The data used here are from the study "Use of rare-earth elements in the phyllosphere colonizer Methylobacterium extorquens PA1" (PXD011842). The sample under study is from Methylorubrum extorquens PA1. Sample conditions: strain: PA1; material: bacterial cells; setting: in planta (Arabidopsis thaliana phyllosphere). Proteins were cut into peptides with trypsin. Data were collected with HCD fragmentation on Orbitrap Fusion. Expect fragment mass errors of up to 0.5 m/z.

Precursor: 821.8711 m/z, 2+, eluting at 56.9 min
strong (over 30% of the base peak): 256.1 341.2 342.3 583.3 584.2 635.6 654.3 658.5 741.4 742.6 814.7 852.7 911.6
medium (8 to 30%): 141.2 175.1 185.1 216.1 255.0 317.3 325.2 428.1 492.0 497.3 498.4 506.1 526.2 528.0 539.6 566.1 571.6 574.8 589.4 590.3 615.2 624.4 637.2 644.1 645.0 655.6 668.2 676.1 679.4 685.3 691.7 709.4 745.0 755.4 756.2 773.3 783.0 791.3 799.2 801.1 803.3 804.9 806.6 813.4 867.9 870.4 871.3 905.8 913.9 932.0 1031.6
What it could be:
1. AALIDSAMESAPGSADH [90%]
PTMs: none | Elemental formula: C67H107N19O27S | Cleavages seen: 5 of 16 | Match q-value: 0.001 | Source protein: Uncharacterized protein (TK0001_3474, A0A1P8QUB4) | Location: 139-155 | Taxon: Methylorubrum extorquens | Residues whose order the peaks leave open: A1-L3, I4-M8, P12-H17
Marked peaks:
y6	583.3
y7	654.3
y8	741.4
y9	870.4
b3	256.1
b7-H2O	624.4
b8-H2O	755.4